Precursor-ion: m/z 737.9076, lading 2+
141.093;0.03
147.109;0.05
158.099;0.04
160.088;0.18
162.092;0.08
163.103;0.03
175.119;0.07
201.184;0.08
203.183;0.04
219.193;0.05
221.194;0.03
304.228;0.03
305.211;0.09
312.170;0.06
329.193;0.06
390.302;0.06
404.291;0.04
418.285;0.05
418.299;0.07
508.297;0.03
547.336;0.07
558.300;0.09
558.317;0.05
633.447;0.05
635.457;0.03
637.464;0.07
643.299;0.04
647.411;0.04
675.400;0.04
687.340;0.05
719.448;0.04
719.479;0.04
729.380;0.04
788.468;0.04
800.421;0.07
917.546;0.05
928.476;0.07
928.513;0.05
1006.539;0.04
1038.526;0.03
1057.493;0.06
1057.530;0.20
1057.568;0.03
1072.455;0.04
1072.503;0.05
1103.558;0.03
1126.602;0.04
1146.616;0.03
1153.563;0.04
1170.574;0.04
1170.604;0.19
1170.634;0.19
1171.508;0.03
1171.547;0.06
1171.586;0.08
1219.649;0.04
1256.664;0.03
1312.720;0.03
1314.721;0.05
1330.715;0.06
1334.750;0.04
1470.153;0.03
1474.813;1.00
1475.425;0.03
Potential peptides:
#1 [iTRAQ8plex]-IEQIEAGTPGR, 99%
Mods: an iTRAQ 8-plex tag on the N-terminus
Precursor error: -5.9 ppm
Share of listed intensity explained: 46%
Cleavages seen: 7 of 10
Protein match: Thioredoxin reductase 1, cytoplasmic (Txnrd1, Q9JMH6)
Protein's organism: Mus musculus
Order not fixed by the main ion series: A6-T8, P9-G10
Ions assigned: 175.119 -> y1 | 305.211 -> cleaved tag | 312.170 -> y3-NH3 | 329.193 -> y3 | 390.302 -> a1 | 418.299 -> b1 | 547.336 -> b2 | 558.300 -> y6 | 647.411 -> a3 | 675.400 -> b3 | 687.340 -> y7 | 788.468 -> b4 | 800.421 -> y8 | 928.476 -> y9 | 1057.530 -> y10 | 1146.616 -> b8 | 1474.813 -> precursor

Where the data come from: The origin of the sample is Mus musculus. Sample details: material: cultured fibroblast cells; time: 24 h treatment; medium: DMEM with 10% fetal bovine serum; mixed in run: normal NIH-3T3 and Ras-transformed NIH-3T3 cells treated with vehicle (DMSO), geldanamycin, PU-H71 or pochoxime A. Proteins were digested with trypsin. Tandem mass spectra were obtained on TripleTOF 5600.